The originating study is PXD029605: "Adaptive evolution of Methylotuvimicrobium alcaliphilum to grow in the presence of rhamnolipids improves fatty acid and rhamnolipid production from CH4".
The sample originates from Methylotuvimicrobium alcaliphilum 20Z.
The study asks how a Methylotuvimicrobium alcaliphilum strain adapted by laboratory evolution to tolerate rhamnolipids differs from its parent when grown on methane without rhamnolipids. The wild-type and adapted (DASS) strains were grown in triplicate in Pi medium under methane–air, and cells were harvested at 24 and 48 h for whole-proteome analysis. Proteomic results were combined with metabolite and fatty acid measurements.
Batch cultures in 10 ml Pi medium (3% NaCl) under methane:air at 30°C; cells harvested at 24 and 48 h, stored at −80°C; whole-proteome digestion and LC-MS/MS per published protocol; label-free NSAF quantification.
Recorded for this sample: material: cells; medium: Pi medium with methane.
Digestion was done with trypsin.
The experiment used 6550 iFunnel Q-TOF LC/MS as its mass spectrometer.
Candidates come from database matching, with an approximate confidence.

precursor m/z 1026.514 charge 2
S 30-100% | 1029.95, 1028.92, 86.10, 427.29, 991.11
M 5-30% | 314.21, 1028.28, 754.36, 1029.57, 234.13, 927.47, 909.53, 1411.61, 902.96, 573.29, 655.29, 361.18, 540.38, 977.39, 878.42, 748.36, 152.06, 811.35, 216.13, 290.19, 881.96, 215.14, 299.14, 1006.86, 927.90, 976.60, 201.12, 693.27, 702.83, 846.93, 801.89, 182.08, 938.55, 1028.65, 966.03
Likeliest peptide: TVILITNDVDEAIYMADR
ID confidence: good
Share of listed intensity explained: 21%
Backbone bonds with an ion: 7 of 17
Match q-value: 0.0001
From protein: Nitrate ABC transporter, ATPase subunits C and D (MEALZ_2284, G4SU59)
Stretches of unproven order: T1-V2, N7-I13, Y14-M15, A16-R18
Peak annotations: 86.10 is immonium L/I, 201.12 is b2, 314.21 is b3, 361.18 is y3, 427.29 is b4, 540.38 is b5, 655.29 is y5, 1411.61 is y12